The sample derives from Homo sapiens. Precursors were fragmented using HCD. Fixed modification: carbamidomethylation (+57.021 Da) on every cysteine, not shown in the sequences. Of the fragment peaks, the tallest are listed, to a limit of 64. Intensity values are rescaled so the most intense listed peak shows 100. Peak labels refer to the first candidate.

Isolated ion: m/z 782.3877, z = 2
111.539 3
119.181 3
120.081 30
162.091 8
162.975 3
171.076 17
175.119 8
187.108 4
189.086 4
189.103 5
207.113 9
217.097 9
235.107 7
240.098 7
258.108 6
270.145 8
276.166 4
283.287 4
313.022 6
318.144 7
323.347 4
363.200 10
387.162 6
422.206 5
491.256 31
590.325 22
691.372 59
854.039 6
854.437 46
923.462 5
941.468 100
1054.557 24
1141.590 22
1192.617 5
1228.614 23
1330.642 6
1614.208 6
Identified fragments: 120.08 immonium F; 171.08 internal ST-H2O; 175.12 y1; 189.09 internal ST; 207.11 a2; 217.10 b2-H2O; 235.11 b2; 276.17 y2; 318.14 b3-H2O; 363.20 y3; 491.26 y4; 590.33 y5; 691.37 y6; 854.44 y7; 923.46 y8-H2O; 941.47 y8; 1054.56 y9; 1141.59 y10; 1228.61 y11
Interpretation: FSTSSLSYTVQSTR, 0.99
Formula: C67H106N18O25 | Precursor error: +2.0 ppm | Matched intensity: 82% | Bond coverage: 12 of 13 | From protein: Primary cilium assembly protein FAM149B1 (FAM149B1, Q96BN6) | Residues: 404-417 | Species: Homo sapiens | Observed mass: 1562.761 Da | Residues the ladder does not order: F1-S2